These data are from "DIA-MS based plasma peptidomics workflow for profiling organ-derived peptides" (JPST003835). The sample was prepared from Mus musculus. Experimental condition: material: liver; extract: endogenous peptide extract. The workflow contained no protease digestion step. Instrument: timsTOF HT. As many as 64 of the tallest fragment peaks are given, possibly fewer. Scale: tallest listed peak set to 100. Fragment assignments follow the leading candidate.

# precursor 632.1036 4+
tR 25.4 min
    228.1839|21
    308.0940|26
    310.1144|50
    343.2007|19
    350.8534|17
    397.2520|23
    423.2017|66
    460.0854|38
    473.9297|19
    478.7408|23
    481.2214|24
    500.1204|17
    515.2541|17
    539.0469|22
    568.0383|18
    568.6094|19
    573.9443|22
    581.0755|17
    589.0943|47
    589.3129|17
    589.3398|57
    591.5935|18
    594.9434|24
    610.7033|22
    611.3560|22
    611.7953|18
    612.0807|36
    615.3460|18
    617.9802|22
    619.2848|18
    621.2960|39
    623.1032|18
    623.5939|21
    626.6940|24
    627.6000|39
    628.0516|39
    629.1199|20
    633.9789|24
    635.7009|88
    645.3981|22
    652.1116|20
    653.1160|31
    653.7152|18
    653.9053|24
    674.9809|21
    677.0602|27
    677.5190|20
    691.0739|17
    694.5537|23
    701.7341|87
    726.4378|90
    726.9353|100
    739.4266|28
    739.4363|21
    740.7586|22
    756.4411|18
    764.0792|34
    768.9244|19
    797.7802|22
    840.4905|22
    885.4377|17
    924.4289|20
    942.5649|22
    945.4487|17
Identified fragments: 645.3981 [y7], 942.5649 [y10], 726.4378 [y14²⁺], 840.4905 [y16²⁺], 635.7009 [y18³⁺], 701.7341 [y20³⁺], 739.4266 [y21³⁺], 310.1144 [b3], 423.2017 [b4], 621.2960 [b6], 481.2214 [b9²⁺], 627.6000 [p-H2O⁴⁺], 726.9353 [y14²⁺ isotope]
Possible identities:
- GDHIPTPQDLPQRKPSLVASKLAG (high)
Modifications: none; Chemical formula: C111H185N33O34; Calculated monoisotopic mass: 2524.3762 Da; Matched intensity: 37%; Protein match: cAMP-regulated phosphoprotein 19 (Arpp19, P56212); Position in protein: 89-112; Taxon: Mus musculus; Observed mass: 2524.385 Da